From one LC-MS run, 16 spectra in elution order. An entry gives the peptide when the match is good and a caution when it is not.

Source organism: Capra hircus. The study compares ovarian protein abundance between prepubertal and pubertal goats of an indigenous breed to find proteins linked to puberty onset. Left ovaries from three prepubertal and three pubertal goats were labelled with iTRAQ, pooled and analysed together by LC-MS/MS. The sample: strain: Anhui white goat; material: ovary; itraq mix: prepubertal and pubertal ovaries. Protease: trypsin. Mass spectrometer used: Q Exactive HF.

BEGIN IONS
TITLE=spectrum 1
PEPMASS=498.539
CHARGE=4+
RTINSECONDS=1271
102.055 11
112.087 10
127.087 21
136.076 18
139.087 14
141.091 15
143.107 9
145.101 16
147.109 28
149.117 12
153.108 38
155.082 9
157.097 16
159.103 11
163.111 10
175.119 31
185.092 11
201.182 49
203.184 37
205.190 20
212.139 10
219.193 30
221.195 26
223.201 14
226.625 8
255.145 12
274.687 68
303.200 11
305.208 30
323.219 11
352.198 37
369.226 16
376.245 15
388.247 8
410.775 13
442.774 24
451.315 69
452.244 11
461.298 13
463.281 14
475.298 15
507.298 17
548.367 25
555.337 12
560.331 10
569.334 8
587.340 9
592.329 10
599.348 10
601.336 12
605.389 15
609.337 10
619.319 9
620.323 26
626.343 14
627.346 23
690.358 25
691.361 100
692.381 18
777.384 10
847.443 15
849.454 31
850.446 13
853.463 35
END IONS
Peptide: (+304.21)-M(+15.99)K(+304.21)ETSPSGPK(+304.21) via the M+1 peak
Confidence: high, 99%
Lower-ranked matches: none
Modified residues: an iTRAQ 8-plex tag on the N-terminus, oxidation on M1, an iTRAQ 8-plex tag on K2 and an iTRAQ 8-plex tag on K10
Peak annotations:
m/z 102.055: imm E
m/z 274.687: y2²⁺
m/z 303.200: y3²⁺
m/z 305.208: cleaved tag
m/z 442.774: b2²⁺
m/z 451.315: y1
m/z 452.244: b1
m/z 507.298: b3²⁺
m/z 548.367: y2
m/z 592.329: b5-H2O²⁺
m/z 601.336: b5²⁺
m/z 605.389: y3

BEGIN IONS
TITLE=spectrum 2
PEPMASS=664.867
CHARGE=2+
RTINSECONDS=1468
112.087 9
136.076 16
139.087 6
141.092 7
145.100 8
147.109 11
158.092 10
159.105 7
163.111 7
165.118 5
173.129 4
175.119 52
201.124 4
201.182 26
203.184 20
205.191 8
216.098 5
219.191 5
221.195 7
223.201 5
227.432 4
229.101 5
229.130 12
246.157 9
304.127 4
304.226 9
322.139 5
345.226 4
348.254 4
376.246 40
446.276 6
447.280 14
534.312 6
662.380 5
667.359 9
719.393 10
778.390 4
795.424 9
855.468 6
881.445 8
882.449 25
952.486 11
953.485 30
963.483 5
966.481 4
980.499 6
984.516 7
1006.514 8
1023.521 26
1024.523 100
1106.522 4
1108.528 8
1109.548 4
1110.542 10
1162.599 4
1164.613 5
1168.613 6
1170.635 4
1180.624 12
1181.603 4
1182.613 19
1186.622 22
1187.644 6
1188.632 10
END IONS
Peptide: (+304.21)-AASQGYTVAR via the M+1 peak
Confidence: high, 99%
Lower-ranked matches: none
Modified residues: an iTRAQ 8-plex tag on the N-terminus
Peak annotations:
m/z 112.087: imm R-NH3
m/z 136.076: imm Y
m/z 158.092: y1-NH3
m/z 175.119: y1
m/z 229.130: y2-NH3
m/z 246.157: y2
m/z 304.127: GYT-H2O internal
m/z 322.139: GYT internal
m/z 345.226: y3
m/z 348.254: a1
m/z 376.246: b1
m/z 446.276: y4
m/z 447.280: b2
m/z 534.312: b3
m/z 662.380: b4
m/z 719.393: b5
m/z 881.445: y8
m/z 882.449: b6
m/z 952.486: y9
m/z 953.485: y9 isotope
m/z 966.481: b7-NH3

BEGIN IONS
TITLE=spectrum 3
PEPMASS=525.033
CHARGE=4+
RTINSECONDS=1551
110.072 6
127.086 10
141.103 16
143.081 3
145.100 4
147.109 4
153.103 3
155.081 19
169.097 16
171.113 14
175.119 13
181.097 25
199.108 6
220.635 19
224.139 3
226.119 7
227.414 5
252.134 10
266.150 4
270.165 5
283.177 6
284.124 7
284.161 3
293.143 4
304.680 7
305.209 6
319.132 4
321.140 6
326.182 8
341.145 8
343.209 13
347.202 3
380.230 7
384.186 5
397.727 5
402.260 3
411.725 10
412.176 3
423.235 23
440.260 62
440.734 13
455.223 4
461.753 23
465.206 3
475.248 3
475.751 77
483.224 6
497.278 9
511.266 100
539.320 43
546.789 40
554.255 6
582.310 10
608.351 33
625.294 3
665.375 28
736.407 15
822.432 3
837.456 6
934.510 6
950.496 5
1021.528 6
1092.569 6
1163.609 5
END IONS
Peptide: (+304.21)-PHPGEGAAAAPTAGPAPPAR
Confidence: high, 99%
Lower-ranked matches: none
Modified residues: an iTRAQ 8-plex tag on the N-terminus
Peak annotations:
m/z 110.072: imm H
m/z 127.086: PG-CO internal
m/z 141.103: AP-CO internal
m/z 143.081: AA internal
m/z 155.081: PG internal
m/z 169.097: AP internal
m/z 171.113: PT-CO internal
m/z 175.119: y1
m/z 181.097: PT-H2O internal
m/z 199.108: PT internal
m/z 220.635: y4²⁺
m/z 226.119: AGP internal
m/z 266.150: PAP internal
m/z 270.165: b2²⁺
m/z 284.124: PGE internal
m/z 304.680: y6²⁺
m/z 326.182: y3-NH3
m/z 341.145: PGEG internal
m/z 343.209: y3
m/z 347.202: b4²⁺
m/z 402.260: b1
m/z 411.725: b5²⁺
m/z 423.235: y4-NH3
m/z 440.260: y4
m/z 475.751: b7²⁺
m/z 511.266: b8²⁺
m/z 539.320: b2
m/z 546.789: b9²⁺
m/z 582.310: b10²⁺
m/z 608.351: y6
m/z 665.375: y7
m/z 736.407: y8
m/z 822.432: b5
m/z 837.456: y9
m/z 934.510: y10
m/z 950.496: b7
m/z 1021.528: b8
m/z 1092.569: b9
m/z 1163.609: b10

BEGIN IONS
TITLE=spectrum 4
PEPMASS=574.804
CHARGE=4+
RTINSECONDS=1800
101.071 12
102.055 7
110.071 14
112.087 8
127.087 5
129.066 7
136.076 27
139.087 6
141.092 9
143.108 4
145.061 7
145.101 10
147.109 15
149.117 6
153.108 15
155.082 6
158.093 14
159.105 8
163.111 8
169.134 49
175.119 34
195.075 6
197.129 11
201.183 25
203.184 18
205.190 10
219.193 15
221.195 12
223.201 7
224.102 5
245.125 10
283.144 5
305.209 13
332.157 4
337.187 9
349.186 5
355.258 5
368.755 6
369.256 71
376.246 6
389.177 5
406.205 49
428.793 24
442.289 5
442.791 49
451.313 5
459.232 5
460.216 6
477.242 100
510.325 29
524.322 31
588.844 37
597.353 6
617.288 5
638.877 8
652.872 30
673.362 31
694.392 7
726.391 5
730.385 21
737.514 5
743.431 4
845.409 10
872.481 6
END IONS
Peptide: (+304.21)-K(+304.21)FYEQM(+15.99)N(+0.98)GPVAGSSR
Confidence: medium, 70%
Lower-ranked matches: (+304.21)-K(+304.21)FYEQM(+15.99)NGPVAGSSR via the M+1 peak (very low, 20%)
The extra dalton could be deamidation or an isotope peak.
Peak annotations for the first candidate:
m/z 101.071: imm Q
m/z 102.055: imm E
m/z 112.087: imm R-NH3
m/z 127.087: GP-CO internal
m/z 129.066: AG internal
m/z 136.076: imm Y
m/z 145.061: GS internal
m/z 155.082: GP internal
m/z 158.093: y1-NH3
m/z 169.134: PV-CO internal
m/z 175.119: y1
m/z 197.129: PV internal
m/z 245.125: y2-NH3
m/z 332.157: y3-NH3
m/z 337.187: y7²⁺
m/z 349.186: y3
m/z 369.256: b1²⁺
m/z 389.177: y4-NH3
m/z 406.205: y4
m/z 442.791: b2²⁺
m/z 459.232: y5-H2O
m/z 460.216: y5-NH3
m/z 477.242: y5
m/z 524.322: b3²⁺
m/z 588.844: b4²⁺
m/z 652.872: b5²⁺
m/z 673.362: y7
m/z 726.391: b6²⁺
m/z 730.385: y8
m/z 737.514: b1
m/z 845.409: y9

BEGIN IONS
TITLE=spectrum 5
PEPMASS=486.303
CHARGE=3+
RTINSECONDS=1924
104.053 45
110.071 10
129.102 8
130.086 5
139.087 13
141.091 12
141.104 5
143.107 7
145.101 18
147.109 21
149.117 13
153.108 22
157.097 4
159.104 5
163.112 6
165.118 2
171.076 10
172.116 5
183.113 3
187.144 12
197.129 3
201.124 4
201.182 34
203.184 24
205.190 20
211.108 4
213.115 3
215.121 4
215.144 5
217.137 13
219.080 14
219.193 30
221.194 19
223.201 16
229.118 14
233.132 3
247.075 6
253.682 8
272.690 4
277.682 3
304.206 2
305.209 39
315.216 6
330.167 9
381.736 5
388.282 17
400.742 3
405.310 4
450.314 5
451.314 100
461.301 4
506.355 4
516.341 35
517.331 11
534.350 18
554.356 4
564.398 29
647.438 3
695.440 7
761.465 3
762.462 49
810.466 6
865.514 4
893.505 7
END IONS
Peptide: K(+304.21)TLDMIK(+304.21)
Confidence: medium, 65%
Lower-ranked matches: (+304.21)-KTLDMIK(+304.21) (very low, 15%); anything else (very low, 20%)
Same sequence; the site is what is uncertain.
Peak annotations for the first candidate:
m/z 104.053: imm M
m/z 305.209: cleaved tag
m/z 315.216: b3-H2O²⁺
m/z 330.167: TLD internal
m/z 381.736: b4²⁺
m/z 405.310: a1
m/z 451.314: y1
m/z 506.355: a2
m/z 516.341: b2-H2O
m/z 517.331: b2-NH3
m/z 534.350: b2
m/z 564.398: y2
m/z 647.438: b3
m/z 695.440: y3
m/z 762.462: b4
m/z 810.466: y4
m/z 865.514: a5
m/z 893.505: b5

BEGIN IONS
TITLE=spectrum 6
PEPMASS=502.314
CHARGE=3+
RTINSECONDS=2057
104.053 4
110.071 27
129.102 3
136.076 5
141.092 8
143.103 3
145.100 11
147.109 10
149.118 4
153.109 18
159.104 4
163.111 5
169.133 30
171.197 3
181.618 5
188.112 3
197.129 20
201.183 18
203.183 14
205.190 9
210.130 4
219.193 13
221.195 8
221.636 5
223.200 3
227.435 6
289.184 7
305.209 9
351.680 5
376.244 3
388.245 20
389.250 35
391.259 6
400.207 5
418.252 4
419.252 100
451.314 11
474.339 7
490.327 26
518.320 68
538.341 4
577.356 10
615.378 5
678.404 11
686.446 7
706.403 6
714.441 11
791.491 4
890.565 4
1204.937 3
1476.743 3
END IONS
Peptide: (+304.21)-NVPVITGS(-18.01)K(+304.21)
Confidence: low, 50%
Lower-ranked matches: (+304.21)-NVPVIT(-18.01)GSK(+304.21) (very low, 30%); anything else (very low, 20%)
Same sequence; the site is what is uncertain.
Peak annotations for the first candidate:
m/z 169.133: VP-CO internal
m/z 197.129: VP internal
m/z 289.184: y3²⁺
m/z 305.209: cleaved tag
m/z 391.259: a1
m/z 419.252: b1
m/z 451.314: y1
m/z 490.327: a2
m/z 518.320: b2
m/z 577.356: y3
m/z 615.378: b3
m/z 678.404: y4
m/z 686.446: a4
m/z 714.441: b4
m/z 791.491: y5
m/z 890.565: y6

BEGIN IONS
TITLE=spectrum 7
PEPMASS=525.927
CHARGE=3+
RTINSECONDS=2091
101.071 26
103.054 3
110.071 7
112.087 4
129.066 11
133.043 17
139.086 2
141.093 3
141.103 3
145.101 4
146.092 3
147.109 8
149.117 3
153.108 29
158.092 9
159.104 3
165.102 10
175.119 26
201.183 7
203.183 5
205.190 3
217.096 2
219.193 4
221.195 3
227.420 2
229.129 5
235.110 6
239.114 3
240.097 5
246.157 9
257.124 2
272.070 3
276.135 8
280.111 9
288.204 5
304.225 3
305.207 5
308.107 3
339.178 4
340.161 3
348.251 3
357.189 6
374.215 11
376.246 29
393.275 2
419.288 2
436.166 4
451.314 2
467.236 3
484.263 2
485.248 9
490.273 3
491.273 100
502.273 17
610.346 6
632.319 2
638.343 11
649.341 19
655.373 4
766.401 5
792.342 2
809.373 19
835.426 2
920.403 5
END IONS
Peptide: (+304.21)-ADFQC(+57.02)FQQAR via the M+1 peak
Confidence: high, 99%
Lower-ranked matches: none
Modified residues: an iTRAQ 8-plex tag on the N-terminus and carbamidomethylation on C5
Peak annotations:
m/z 101.071: imm Q
m/z 112.087: imm R-NH3
m/z 133.043: imm C(cam)
m/z 158.092: y1-NH3
m/z 175.119: y1
m/z 229.129: y2-NH3
m/z 246.157: y2
m/z 257.124: QQ internal
m/z 276.135: FQ internal
m/z 280.111: C(+57.02)F-CO internal
m/z 308.107: C(+57.02)F internal
m/z 348.251: a1
m/z 357.189: y3-NH3
m/z 374.215: y3
m/z 376.246: b1
m/z 436.166: FQC(+57.02) internal
m/z 484.263: y4-H2O
m/z 485.248: y4-NH3
m/z 491.273: b2
m/z 502.273: y4
m/z 610.346: a3
m/z 632.319: y5-NH3
m/z 638.343: b3
m/z 649.341: y5
m/z 766.401: b4
m/z 792.342: y6-NH3
m/z 809.373: y6
m/z 920.403: y7-NH3

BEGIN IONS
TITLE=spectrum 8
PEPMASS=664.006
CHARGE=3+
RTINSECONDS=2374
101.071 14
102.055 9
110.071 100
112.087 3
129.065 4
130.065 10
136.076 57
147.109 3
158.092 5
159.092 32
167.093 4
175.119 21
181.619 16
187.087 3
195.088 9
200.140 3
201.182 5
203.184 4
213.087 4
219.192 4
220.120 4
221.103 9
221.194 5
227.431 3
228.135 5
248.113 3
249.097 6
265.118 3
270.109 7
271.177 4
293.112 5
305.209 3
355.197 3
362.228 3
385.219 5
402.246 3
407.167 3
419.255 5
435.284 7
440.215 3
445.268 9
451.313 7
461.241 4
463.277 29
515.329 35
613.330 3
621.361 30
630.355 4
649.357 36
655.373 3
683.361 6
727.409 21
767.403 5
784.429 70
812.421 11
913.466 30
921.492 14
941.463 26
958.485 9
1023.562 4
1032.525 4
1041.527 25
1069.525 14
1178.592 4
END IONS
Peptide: unidentified

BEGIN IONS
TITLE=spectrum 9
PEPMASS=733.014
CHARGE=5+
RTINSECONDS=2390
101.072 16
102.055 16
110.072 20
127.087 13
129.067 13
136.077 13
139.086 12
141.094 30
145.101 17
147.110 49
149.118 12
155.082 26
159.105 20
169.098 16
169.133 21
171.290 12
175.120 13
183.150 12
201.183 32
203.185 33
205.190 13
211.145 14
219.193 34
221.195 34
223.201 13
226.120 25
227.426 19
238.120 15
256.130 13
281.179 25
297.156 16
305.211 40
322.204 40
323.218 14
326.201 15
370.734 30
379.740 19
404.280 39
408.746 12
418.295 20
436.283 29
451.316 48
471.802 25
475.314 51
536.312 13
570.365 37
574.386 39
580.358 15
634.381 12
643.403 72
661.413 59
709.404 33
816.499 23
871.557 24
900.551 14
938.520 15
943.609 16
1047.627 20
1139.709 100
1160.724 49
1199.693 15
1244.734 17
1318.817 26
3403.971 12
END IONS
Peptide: (+304.21)-VAVSPLAAGEPGAASK(+304.21)PASPVTGPTQEEK(+304.21) via the M+2 peak
Confidence: fairly high, 90%
Lower-ranked matches: none
Modified residues: an iTRAQ 8-plex tag on the N-terminus, an iTRAQ 8-plex tag on K16 and an iTRAQ 8-plex tag on K29
Peak annotations:
m/z 101.072: imm Q
m/z 102.055: imm E
m/z 226.120: PGA internal
m/z 238.120: PAS-H2O internal
m/z 256.130: PAS internal
m/z 297.156: PGAA internal
m/z 305.211: cleaved tag
m/z 404.280: b1
m/z 451.316: y1
m/z 475.314: b2
m/z 574.386: b3
m/z 580.358: y2
m/z 643.403: b4-H2O
m/z 661.413: b4
m/z 709.404: y3
m/z 871.557: b6
m/z 938.520: y5
m/z 1047.627: b17-H2O²⁺
m/z 1199.693: b10

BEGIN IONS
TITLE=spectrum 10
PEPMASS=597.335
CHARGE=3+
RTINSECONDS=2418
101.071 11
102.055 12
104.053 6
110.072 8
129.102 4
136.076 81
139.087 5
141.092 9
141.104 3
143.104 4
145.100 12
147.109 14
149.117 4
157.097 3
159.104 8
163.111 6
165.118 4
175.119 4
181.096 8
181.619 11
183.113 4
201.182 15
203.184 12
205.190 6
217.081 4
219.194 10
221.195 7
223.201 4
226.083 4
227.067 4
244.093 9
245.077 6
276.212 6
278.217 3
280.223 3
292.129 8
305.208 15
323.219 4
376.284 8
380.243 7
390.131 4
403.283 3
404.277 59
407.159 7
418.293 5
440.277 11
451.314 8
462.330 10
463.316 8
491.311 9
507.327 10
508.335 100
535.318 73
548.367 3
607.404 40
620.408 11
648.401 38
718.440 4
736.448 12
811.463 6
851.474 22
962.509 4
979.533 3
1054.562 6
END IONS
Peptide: not identified

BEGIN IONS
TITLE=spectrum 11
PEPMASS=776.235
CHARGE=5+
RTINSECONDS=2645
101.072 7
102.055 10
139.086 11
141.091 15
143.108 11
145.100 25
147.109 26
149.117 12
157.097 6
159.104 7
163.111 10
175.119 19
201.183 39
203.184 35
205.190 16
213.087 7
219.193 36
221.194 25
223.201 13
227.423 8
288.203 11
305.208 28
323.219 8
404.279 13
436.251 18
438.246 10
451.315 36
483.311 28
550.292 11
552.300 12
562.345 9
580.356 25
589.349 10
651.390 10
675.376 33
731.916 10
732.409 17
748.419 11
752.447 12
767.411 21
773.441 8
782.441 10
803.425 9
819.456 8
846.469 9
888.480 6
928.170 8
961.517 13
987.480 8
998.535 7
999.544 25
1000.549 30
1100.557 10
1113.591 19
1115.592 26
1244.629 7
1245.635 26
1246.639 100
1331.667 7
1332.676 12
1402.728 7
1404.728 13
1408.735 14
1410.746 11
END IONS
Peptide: (+304.21)-VEK(+304.21)PDGDLTQTELDK(+304.21)AEVLETAEK(+304.21) via the M+2 peak
Confidence: high, 99%
Lower-ranked matches: none
Modified residues: an iTRAQ 8-plex tag on the N-terminus, an iTRAQ 8-plex tag on K3, an iTRAQ 8-plex tag on K15 and an iTRAQ 8-plex tag on K24
Peak annotations:
m/z 101.072: imm Q
m/z 102.055: imm E
m/z 305.208: cleaved tag
m/z 404.279: b1
m/z 451.315: y1
m/z 483.311: b3²⁺
m/z 562.345: y2-H2O
m/z 580.356: y2
m/z 589.349: b5²⁺
m/z 651.390: y3
m/z 675.376: b7²⁺
m/z 731.916: b8²⁺
m/z 752.447: y4
m/z 773.441: b9-H2O²⁺
m/z 782.441: b9²⁺
m/z 846.469: b10²⁺
m/z 888.480: b11-NH3²⁺
m/z 928.170: b17³⁺
m/z 961.517: b12²⁺

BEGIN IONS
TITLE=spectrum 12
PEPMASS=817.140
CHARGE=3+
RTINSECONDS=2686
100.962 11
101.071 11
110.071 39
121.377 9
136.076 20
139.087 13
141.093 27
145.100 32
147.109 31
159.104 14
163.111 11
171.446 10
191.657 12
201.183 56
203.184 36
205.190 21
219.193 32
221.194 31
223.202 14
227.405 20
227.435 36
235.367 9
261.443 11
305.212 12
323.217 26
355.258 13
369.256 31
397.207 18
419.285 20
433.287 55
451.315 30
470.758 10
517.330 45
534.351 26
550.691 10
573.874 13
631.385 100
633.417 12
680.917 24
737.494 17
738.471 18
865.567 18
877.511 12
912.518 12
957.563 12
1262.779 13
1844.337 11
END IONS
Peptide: (+304.21)-K(+304.21)QPALDVLYDVM(+15.99)K(+304.21) via the M+1 peak
Confidence: fairly high, 90%
Lower-ranked matches: none
Modified residues: an iTRAQ 8-plex tag on the N-terminus, an iTRAQ 8-plex tag on K1, oxidation on M12 and an iTRAQ 8-plex tag on K13
Peak annotations:
m/z 101.071: imm Q
m/z 136.076: imm Y
m/z 305.212: cleaved tag
m/z 369.256: b1²⁺
m/z 397.207: PALD internal
m/z 433.287: b2²⁺
m/z 451.315: y1
m/z 517.330: b4²⁺
m/z 534.351: y2-CH4SO
m/z 573.874: b5²⁺
m/z 631.385: b6²⁺
m/z 633.417: y3-CH4SO
m/z 680.917: b7²⁺
m/z 865.567: b2

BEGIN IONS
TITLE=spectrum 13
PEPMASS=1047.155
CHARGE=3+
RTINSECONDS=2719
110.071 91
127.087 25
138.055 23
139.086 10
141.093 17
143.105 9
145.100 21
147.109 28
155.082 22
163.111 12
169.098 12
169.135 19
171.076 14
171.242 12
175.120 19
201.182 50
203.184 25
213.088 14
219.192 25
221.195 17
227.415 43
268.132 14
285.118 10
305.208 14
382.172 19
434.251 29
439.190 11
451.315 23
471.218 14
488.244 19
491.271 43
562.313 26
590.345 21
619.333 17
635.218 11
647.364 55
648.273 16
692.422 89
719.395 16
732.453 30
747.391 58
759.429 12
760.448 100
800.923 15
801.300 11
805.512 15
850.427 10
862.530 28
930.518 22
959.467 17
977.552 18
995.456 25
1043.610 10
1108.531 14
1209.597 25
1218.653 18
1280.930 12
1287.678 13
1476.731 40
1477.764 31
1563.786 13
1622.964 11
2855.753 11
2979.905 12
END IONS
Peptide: (+304.21)-EGAGQPDFC(+57.02)DGHSPAVTITFVC(+57.02)PSER via the M+1 peak
Confidence: high, 99%
Lower-ranked matches: none
Modified residues: an iTRAQ 8-plex tag on the N-terminus, carbamidomethylation on C9 and carbamidomethylation on C22
Peak annotations:
m/z 110.071: imm H
m/z 175.120: y1
m/z 434.251: b1
m/z 439.190: y7-NH3²⁺
m/z 471.218: y4-NH3
m/z 488.244: y4
m/z 491.271: b2
m/z 562.313: b3
m/z 619.333: b4
m/z 648.273: y5
m/z 719.395: a5
m/z 747.391: b5
m/z 959.467: b7
m/z 995.456: y8
m/z 1108.531: y9
m/z 1209.597: y10
m/z 1476.731: y13
m/z 1563.786: y14

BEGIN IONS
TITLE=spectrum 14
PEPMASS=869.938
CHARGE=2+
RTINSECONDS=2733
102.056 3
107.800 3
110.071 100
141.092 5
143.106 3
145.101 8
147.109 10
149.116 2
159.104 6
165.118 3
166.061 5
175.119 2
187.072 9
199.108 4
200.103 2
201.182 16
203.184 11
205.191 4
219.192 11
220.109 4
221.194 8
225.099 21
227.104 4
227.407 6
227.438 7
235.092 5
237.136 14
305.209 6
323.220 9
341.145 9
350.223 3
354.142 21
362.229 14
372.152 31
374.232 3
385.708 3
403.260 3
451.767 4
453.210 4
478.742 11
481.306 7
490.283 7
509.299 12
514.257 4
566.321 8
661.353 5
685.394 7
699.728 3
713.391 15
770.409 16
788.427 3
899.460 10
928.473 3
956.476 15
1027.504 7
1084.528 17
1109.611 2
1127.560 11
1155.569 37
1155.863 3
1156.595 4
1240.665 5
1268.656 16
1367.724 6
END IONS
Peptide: (+304.21)-GFGFGQ(+0.98)GAGALVHSE
Confidence: high, 99%
Lower-ranked matches: none
Modified residues: an iTRAQ 8-plex tag on the N-terminus and deamidation on Q6
Peak annotations:
m/z 102.056: imm E
m/z 110.071: imm H
m/z 187.072: GQ(+0.98) internal
m/z 200.103: AGA internal
m/z 225.099: HS internal
m/z 235.092: y2
m/z 237.136: VH internal
m/z 305.209: cleaved tag
m/z 354.142: y3-H2O
m/z 362.229: b1
m/z 372.152: y3
m/z 453.210: y4-H2O
m/z 481.306: a2
m/z 509.299: b2
m/z 566.321: b3
m/z 685.394: a4
m/z 713.391: b4
m/z 770.409: b5
m/z 899.460: b6
m/z 956.476: b7
m/z 1027.504: b8
m/z 1084.528: b9
m/z 1155.569: b10
m/z 1240.665: a11
m/z 1268.656: b11
m/z 1367.724: b12

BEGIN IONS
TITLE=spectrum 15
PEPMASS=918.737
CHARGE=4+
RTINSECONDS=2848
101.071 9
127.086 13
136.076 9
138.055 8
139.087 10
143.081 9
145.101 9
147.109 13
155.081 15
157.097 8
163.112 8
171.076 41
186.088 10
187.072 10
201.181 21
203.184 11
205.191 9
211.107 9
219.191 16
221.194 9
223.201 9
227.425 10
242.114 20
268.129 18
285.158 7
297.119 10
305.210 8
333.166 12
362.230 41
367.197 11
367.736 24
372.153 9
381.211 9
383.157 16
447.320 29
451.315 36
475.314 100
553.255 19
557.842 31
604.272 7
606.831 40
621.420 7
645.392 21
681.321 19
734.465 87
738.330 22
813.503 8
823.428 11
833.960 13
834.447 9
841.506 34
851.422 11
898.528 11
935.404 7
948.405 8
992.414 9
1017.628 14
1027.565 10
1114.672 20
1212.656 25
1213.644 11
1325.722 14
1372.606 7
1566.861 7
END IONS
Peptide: (+304.21)-GIP(+15.99)GPVGEQGLP(+15.99)GAP(+15.99)GPDGPP(+15.99)GPMGPP(+15.99)GLP(+15.99)GLK(+304.21)
Confidence: very low, 30%
Lower-ranked matches: anything else (medium, 70%)
Peak annotations:
m/z 101.071: imm Q
m/z 127.086: GP-CO internal
m/z 143.081: P(+15.99)G-CO internal
m/z 155.081: GP internal
m/z 157.097: VG internal
m/z 171.076: P(+15.99)G internal
m/z 186.088: QG internal
m/z 187.072: GE internal
m/z 211.107: PP(+15.99) internal
m/z 242.114: P(+15.99)GA internal
m/z 268.129: P(+15.99)GP internal
m/z 305.210: cleaved tag
m/z 362.230: b1
m/z 367.197: P(+15.99)GPV internal
m/z 367.736: y4²⁺
m/z 372.153: GEQG internal
m/z 381.211: IP(+15.99)GP internal
m/z 383.157: P(+15.99)GPD internal
m/z 447.320: a2
m/z 451.315: y1
m/z 475.314: b2
m/z 557.842: y8²⁺
m/z 621.420: y3
m/z 645.392: b4
m/z 734.465: y4
m/z 833.960: y14²⁺
m/z 841.506: b6
m/z 898.528: b7
m/z 1017.628: y7
m/z 1027.565: b8
m/z 1114.672: y8
m/z 1212.656: b10
m/z 1325.722: b11
m/z 1566.861: b14

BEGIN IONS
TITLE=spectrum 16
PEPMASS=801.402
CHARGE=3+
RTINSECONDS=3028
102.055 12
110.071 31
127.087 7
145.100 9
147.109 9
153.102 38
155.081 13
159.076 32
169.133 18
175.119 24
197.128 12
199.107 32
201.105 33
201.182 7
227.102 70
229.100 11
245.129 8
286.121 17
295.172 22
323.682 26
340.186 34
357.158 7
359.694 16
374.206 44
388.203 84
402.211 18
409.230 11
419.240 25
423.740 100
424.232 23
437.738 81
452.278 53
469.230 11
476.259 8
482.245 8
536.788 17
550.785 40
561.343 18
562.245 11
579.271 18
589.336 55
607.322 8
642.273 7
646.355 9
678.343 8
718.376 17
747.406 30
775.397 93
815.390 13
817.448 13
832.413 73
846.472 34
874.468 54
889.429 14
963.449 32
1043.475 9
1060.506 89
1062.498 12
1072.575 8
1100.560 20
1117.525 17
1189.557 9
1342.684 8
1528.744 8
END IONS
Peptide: no confident match